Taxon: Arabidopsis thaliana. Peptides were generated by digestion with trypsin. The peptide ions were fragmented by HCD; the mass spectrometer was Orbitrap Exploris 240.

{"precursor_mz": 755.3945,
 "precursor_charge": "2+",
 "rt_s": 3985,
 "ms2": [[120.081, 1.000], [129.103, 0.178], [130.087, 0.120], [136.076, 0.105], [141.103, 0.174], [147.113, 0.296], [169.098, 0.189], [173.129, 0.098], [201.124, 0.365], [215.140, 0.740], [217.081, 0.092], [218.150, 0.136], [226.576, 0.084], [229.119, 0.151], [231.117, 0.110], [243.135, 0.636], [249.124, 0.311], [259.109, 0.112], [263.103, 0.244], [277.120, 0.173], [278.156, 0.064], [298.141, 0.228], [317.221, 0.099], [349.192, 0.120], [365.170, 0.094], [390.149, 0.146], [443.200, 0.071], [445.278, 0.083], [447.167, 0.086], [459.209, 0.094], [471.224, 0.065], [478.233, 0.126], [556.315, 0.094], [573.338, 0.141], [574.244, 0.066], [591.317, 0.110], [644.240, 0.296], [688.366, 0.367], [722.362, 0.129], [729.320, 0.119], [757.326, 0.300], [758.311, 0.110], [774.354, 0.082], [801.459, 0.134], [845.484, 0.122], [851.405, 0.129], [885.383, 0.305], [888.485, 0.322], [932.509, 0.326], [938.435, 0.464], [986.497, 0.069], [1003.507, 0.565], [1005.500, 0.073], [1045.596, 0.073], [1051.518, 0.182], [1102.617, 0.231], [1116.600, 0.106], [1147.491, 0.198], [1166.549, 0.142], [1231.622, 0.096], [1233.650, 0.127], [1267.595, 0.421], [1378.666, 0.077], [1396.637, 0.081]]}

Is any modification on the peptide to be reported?
No, none to report.

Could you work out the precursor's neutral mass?
Taking the proton mass 1.00728 off the m/z and then multiplying by 2 gives 1508.774 Da.

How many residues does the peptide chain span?
Residues: 14.

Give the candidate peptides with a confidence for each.
EFMGLSSNVLDGLK
Reliability: probable, 90%

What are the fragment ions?
120.081  F immonium
129.103  y1-H2O
130.087  y1-NH3
147.113  y1
249.124  a2
259.109  b2-H2O
277.120  b2
317.221  y3
390.149  b3-H2O
447.167  b4-H2O
845.484  y8
932.509  y9
1045.596  y10
1102.617  y11
1233.650  y12

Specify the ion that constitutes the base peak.
Identity of m/z 120.081: F immonium - the immonium ion of phenylalanine.

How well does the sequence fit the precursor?
The m/z should be 755.3845 in theory, so the error is +13.2 ppm.